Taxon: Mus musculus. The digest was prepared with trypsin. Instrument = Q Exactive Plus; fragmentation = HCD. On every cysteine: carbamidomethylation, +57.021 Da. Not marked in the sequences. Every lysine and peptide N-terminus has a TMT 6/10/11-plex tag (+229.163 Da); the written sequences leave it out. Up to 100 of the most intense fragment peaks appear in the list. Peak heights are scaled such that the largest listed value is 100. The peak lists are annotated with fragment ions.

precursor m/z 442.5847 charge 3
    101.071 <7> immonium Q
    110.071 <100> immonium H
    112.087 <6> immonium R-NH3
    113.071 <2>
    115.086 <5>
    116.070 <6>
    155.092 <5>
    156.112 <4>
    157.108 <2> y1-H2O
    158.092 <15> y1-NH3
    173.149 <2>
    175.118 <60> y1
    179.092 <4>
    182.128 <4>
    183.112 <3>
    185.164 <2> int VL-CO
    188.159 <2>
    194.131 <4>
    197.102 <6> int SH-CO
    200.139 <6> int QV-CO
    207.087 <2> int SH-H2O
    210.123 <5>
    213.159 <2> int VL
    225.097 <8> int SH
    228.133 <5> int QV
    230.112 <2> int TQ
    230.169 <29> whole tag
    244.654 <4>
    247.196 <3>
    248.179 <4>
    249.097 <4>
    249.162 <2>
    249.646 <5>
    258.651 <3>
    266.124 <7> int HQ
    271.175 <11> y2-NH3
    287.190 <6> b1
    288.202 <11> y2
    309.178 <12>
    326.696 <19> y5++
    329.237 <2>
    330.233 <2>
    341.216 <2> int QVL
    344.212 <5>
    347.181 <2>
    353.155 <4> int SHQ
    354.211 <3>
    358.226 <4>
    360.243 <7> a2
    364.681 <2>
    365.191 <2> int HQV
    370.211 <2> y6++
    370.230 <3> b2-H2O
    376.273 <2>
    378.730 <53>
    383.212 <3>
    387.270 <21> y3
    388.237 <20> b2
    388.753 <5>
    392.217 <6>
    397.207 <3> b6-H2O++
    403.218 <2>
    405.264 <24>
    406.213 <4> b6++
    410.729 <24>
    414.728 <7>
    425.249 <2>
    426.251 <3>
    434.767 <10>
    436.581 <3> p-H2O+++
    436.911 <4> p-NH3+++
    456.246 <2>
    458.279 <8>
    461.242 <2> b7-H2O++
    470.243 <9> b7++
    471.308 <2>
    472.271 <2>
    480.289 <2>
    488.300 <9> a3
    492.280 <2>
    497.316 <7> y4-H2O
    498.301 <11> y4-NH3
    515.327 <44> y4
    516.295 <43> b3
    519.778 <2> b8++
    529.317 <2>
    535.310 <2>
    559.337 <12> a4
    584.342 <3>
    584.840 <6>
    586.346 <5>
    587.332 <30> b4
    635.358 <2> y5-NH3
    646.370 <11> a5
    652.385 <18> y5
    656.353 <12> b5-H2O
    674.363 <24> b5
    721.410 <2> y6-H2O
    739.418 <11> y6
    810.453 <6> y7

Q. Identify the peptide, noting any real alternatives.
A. GTQASHQVLR 99%

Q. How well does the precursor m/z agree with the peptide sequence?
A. Theoretical m/z = 442.5878, thus error = -6.9 ppm.

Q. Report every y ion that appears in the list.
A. y1, y2, y3, y4, y5, y6 and y7.

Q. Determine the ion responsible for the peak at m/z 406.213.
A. The signal at m/z 406.213 corresponds to b6++, namely the first 6 residues (GTQASH), charge 2+.

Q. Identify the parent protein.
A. Transformation/transcription domain-associated protein (Trrap, Q80YV3), residues 2332 to 2341.